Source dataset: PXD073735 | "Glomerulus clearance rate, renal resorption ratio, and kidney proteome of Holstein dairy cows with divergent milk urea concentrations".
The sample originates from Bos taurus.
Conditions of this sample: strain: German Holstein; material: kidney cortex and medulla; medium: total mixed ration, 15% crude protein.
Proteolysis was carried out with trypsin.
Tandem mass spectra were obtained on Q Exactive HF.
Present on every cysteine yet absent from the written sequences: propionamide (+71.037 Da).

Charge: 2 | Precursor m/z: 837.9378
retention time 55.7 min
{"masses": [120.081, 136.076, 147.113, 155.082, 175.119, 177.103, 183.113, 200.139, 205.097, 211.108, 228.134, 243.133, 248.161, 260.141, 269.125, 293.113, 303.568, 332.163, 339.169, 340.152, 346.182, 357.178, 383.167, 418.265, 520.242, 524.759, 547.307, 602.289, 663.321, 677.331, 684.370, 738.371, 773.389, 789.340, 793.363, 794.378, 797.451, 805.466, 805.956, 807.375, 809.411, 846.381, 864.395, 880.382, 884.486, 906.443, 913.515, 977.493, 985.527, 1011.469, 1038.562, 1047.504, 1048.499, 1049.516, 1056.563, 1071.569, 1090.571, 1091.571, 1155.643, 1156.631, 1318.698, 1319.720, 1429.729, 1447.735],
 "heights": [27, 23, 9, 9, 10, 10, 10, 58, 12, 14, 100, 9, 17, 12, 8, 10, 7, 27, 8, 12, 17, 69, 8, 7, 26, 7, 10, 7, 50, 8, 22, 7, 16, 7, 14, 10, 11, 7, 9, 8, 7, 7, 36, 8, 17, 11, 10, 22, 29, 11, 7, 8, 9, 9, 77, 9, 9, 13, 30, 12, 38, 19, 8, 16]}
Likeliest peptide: NLEYVATSIHEAVTK
Estimated probability: 99%
Mods: none
Molecular formula: C74H119N19O25
Calculated monoisotopic mass: 1673.8625 Da
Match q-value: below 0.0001
Source protein: Aspartate aminotransferase, cytoplasmic (GOT1, P33097)
Position in protein: 397-411
Observed mass: 1673.861 Da
Residues the ladder does not order: N1-L2, A12-V13
Ions assigned:
m/z 147.113: y1 +K
m/z 248.161: y2 +T
m/z 418.265: y4 +AV
m/z 547.307: y5 +E
m/z 684.370: y6 +H
m/z 797.451: y7 +I
m/z 884.486: y8 +S
m/z 985.527: y9 +T
m/z 1056.563: y10 +A
m/z 1155.643: y11 +V
m/z 1318.698: y12 +Y
m/z 1447.735: y13 +E
m/z 228.134: b2 +NL
m/z 357.178: b3 +E
m/z 520.242: b4 +Y
m/z 1038.562: y10-H2O
m/z 1429.729: y13-H2O
m/z 211.108: b2-NH3
m/z 339.169: b3-H2O
m/z 340.152: b3-NH3
m/z 602.289: b5-NH3
m/z 773.389: b7-H2O
m/z 200.139: a2
m/z 243.133: internal LE
m/z 293.113: internal EY
m/z 136.076: Imm-Y